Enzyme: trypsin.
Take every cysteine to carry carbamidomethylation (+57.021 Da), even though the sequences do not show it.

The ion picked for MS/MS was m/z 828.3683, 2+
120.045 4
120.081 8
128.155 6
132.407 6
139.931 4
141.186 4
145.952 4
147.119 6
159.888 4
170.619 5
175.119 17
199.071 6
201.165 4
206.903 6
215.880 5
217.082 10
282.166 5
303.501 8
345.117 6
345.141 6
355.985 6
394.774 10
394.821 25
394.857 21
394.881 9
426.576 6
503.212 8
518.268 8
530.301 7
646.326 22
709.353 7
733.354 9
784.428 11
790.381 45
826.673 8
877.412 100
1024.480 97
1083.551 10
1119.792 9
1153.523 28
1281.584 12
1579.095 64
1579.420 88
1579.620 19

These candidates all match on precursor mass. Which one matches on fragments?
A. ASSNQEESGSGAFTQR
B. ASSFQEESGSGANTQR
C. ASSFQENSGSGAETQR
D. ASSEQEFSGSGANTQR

(D)

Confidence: 99%
Peak assignments: y9 = 877.412; y10 = 1024.480; y8 = 790.381; y11 = 1153.523; y6 = 646.326; y1 = 175.119; y12 = 1281.584; internal SE = 217.082; y7 = 733.354; y4 = 518.268; b5 = 503.212; imm. F = 120.081; internal SE-H2O = 199.071; internal SEQ = 345.141